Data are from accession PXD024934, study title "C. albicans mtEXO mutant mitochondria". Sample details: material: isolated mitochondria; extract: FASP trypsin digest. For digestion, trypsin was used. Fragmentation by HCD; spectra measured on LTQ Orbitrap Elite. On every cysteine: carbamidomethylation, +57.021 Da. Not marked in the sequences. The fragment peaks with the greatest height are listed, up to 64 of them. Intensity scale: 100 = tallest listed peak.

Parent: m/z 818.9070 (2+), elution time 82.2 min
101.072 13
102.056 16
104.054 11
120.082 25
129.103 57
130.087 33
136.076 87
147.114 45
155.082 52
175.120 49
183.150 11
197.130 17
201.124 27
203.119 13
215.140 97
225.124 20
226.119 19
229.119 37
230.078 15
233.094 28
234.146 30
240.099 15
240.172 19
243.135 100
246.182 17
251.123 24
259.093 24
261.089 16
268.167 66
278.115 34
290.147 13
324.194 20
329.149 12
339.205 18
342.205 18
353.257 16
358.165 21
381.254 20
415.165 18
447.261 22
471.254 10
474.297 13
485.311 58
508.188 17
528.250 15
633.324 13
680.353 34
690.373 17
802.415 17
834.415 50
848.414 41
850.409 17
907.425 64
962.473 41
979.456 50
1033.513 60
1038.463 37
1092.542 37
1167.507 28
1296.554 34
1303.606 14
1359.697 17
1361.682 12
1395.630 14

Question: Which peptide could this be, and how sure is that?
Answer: YNPGLLMSQADNVSK 0.99

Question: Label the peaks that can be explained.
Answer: 136.076 immonium Y, 268.167 internal PGL, 129.103 y1-18, 979.456 y9, 147.114 y1, 848.414 y8, 1092.542 y10, 278.115 b2, 680.353 y13(2+), 130.087 y1-17, 234.146 y2, 447.261 y4, 381.254 internal PGLL, 415.165 b4-17, 1359.697 y13, 261.089 b2-17, 528.250 b5-17, 101.072 immonium Q, 633.324 y6, 329.149 internal DNV, 104.054 immonium M
Another precursor seems to contribute: ELVEEMGCSEDIVK (2+), giving 243.135 b2, 246.182 y2, 342.205 b3, 474.297 y4, 690.373 y6, 907.425 y8, 1038.463 y9, 1167.507 y10, 1296.554 y11